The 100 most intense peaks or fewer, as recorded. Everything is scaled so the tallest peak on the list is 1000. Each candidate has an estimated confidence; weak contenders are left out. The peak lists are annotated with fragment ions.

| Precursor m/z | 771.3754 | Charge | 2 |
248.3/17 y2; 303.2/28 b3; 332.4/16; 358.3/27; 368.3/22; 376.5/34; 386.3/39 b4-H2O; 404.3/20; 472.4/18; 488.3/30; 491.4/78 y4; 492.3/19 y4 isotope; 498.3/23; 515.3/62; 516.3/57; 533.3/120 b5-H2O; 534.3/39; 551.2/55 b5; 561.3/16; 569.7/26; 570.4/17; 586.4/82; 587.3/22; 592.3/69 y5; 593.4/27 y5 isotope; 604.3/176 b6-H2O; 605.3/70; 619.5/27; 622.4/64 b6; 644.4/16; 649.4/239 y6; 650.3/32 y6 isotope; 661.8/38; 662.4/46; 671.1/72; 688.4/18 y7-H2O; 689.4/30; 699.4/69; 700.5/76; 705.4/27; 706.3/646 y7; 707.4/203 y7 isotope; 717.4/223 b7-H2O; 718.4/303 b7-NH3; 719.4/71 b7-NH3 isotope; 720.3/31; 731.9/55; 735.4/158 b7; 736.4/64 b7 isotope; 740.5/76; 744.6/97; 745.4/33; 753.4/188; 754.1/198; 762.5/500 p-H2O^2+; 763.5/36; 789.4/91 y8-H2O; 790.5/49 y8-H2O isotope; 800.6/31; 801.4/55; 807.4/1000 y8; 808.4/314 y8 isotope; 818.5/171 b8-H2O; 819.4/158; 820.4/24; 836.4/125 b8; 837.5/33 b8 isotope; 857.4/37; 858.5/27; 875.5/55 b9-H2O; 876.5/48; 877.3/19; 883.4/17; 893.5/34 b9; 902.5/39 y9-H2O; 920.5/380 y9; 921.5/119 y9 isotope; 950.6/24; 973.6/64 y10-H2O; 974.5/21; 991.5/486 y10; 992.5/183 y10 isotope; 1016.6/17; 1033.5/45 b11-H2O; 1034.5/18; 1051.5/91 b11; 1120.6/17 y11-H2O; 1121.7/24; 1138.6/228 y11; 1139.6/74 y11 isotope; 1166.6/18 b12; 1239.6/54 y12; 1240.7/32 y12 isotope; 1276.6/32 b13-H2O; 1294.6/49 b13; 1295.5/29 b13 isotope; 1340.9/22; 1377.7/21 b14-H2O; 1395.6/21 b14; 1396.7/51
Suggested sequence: SNTTFAITGGTDQTK (confident)
Formula: C64H104N18O26; Calculated mass: 1540.7369 Da; Error: -0.4 ppm; Cleavages seen: 12 of 14; Observed mass: 1540.736 Da; Residues whose order the peaks leave open: S1-T3

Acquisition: Organisms in this study: Bathymodiolus thermophilus and Bathymodiolus azoricus. Sample details: material: gill tissue. Digestion was done with trypsin. Fragments were measured at unit resolution, so match them within 0.5 m/z.